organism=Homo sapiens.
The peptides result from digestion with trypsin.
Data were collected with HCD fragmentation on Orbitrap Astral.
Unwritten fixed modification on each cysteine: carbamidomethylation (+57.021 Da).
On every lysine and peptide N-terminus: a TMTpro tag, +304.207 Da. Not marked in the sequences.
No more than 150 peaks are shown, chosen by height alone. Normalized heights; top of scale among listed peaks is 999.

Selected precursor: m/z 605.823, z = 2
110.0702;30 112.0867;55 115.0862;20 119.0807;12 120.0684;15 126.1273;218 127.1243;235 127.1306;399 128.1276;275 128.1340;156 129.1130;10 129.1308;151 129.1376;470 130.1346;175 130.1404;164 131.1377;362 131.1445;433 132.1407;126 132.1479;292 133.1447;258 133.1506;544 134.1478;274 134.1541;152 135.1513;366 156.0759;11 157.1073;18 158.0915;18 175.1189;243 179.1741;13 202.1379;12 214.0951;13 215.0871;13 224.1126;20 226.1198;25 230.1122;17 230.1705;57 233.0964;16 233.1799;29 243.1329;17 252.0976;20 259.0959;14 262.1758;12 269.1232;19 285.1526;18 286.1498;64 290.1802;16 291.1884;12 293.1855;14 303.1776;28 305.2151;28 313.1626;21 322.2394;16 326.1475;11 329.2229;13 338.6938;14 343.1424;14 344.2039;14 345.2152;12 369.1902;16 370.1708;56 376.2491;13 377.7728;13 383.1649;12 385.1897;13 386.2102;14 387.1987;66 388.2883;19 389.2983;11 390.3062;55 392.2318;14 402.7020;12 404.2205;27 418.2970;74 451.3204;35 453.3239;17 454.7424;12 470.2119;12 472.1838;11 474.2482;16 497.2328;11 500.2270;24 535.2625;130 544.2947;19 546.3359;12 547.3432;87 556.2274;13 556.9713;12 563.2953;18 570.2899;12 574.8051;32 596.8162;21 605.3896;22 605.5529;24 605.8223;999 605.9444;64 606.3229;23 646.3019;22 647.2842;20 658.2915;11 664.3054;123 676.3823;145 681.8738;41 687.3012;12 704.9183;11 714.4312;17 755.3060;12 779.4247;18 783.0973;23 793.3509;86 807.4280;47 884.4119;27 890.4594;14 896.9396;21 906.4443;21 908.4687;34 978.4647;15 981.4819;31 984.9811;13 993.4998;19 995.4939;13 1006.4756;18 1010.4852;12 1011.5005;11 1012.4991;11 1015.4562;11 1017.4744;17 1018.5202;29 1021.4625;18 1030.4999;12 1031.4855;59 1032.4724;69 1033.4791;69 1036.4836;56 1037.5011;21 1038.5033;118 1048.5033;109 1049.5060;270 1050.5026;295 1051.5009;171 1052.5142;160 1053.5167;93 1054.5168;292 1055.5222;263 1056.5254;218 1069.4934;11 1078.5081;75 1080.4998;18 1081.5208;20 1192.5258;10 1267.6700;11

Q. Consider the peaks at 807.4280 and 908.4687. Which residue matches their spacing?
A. Gap 101.0407: threonine (T), residue mass 101.0477.

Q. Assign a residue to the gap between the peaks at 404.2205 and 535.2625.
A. Gap 131.0420: methionine (M), residue mass 131.0405.

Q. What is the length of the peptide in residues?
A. Length: 7 residues.

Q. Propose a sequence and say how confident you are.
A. LEEMTQR [99%]

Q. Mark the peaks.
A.
605.8223  p(2+)
133.1506  reporter ion
129.1376  reporter ion
131.1445  reporter ion
127.1306  reporter ion
135.1513  reporter ion
131.1377  reporter ion
132.1479  reporter ion
128.1276  reporter ion
134.1478  reporter ion
133.1447  reporter ion
175.1189  y(1)
127.1243  reporter ion
126.1273  reporter ion
130.1346  reporter ion
130.1404  reporter ion
128.1340  reporter ion
134.1541  reporter ion
129.1308  reporter ion
676.3823  b(3)
535.2625  y(4)
132.1407  reporter ion
664.3054  y(5)
547.3432  b(2)
793.3509  y(6)
418.2970  b(1)
387.1987  y(3)-17
286.1498  y(2)-17
112.0867  R-17 immonium
390.3062  a(1)
807.4280  b(4)
908.4687  b(5)
1018.5202  b(6)-18
305.2151  tag ion
303.1776  y(2)
404.2205  y(3)
606.3229  p(2+) isotope
646.3019  y(5)-18
596.8162  p-18(2+)
647.2842  y(5)-17
779.4247  a(4)
158.0915  y(1)-17
157.1073  y(1)-18
890.4594  b(5)-18
386.2102  y(3)-18
129.1130  R immonium

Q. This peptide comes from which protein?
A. Matrilin-2 (MATN2, O00339), residues 939 to 945 (not unique: other genes encoding it, 1).

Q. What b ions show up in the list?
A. b1, b2, b3, b4 and b5.

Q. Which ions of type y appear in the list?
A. y1, y2, y3, y4, y5 and y6.

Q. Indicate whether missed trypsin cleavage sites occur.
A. The peptide contains none.